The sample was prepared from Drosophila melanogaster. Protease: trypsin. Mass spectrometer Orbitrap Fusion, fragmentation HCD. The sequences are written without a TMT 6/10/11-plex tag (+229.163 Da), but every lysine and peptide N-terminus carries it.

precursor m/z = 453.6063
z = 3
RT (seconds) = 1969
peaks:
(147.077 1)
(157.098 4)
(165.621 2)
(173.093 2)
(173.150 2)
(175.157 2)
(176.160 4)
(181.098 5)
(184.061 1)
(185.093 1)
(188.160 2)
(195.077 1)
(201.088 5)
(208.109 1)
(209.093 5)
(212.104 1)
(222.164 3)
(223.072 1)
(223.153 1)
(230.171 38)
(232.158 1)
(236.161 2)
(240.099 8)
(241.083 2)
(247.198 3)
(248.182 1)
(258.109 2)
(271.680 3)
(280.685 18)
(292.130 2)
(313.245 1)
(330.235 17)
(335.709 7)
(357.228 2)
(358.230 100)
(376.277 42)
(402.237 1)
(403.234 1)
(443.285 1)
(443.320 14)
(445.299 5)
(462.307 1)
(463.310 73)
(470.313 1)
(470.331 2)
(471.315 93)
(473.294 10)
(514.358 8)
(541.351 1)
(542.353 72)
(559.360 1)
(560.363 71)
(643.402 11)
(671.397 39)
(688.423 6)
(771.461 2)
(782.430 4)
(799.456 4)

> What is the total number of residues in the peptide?
8 amino acid residues.

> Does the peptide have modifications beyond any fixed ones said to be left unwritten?
Modifications to report: none.

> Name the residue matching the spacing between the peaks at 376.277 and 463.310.
It works out to 87.033, which fits serine (S) (residue mass 87.032).

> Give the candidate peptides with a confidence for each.
QLAEQPSK
Est. probability: 99%
Other contenders: n/a

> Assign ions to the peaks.
376.277: y1
463.310: y2
232.158: y2(2+)
560.363: y3
280.685: y3(2+)
688.423: y4
358.230: b1
471.315: b2
542.353: b3
671.397: b4
799.456: b5
445.299: y2-H2O
223.153: y2-H2O(2+)
271.680: y3-H2O(2+)
335.709: y4-H2O(2+)
782.430: b5-NH3
330.235: a1
443.320: a2
514.358: a3
643.402: a4
771.461: a5
157.098: int PS-CO
173.093: int AE-CO
185.093: int PS
201.088: int AE
240.099: int EQ-H2O
258.109: int EQ
230.171: intact tag

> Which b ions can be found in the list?
b1, b2, b3, b4 and b5.

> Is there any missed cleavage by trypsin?
Missed sites: 0.

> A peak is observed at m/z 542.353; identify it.
m/z 542.353 represents b3, namely the first 3 residues (QLA), charge 1+.